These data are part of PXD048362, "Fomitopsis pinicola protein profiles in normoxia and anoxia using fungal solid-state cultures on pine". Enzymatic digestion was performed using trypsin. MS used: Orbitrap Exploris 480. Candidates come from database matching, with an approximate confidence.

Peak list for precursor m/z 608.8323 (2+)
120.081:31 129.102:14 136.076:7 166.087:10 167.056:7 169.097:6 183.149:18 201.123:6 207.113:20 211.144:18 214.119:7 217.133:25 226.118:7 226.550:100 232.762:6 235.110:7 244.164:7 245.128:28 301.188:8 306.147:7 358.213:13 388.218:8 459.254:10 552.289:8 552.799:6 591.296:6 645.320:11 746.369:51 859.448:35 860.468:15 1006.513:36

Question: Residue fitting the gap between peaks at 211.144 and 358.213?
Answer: The observed gap, 147.069, agrees with the residue mass of phenylalanine (F), 147.068.

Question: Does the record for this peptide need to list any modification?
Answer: No, nothing to report.

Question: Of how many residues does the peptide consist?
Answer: Its length is 12 residues.

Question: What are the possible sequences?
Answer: LPFITADASGPK
P(correct): 0.99
Could also be: n/a

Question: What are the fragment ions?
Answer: 120.081 F immonium, 129.102 y1-H2O, 183.149 a2, 211.144 b2, 217.133 PF-CO internal, 244.164 y2, 245.128 PF internal, 301.188 y3, 358.213 b3, 388.218 y4, 459.254 y5, 552.289 y11 2+, 645.320 y7, 746.369 y8, 859.448 y9, 1006.513 y10

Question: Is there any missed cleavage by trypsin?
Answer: The peptide contains none.